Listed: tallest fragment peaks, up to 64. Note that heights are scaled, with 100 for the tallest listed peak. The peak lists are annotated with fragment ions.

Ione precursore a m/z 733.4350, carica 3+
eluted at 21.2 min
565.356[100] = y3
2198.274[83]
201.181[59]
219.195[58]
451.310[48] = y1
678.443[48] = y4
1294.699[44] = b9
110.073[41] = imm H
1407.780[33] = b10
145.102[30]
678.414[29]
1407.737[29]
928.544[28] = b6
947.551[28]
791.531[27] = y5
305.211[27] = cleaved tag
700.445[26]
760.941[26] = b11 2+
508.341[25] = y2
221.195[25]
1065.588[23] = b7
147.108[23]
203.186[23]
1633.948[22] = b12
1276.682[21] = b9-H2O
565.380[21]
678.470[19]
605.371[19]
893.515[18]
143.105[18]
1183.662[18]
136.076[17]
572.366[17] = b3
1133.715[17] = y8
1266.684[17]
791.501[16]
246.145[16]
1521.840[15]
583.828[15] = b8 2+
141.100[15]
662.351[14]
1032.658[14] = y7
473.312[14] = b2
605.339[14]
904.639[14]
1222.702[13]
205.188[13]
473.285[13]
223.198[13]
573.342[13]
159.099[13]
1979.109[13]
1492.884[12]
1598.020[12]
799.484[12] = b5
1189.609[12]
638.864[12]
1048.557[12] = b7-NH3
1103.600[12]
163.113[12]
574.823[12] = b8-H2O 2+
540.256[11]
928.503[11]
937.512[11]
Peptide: (+304.21)-PAVQVEHTQLLIGGK(+304.21) - high
Monoisotopic mass: 2197.3044 Da; Bonds covered: 12 of 14; Residues the ladder does not order: P1-A2, Q4-V5

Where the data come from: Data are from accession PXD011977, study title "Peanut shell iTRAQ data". The sample comes from Arachis hypogaea. Conditions of this sample: run type: fraction series; material: shell; extract: high-pH reversed-phase peptide fraction; itraq channels: mixed treatment conditions. Proteolysis was carried out with trypsin. Acquisition was done on TripleTOF 5600.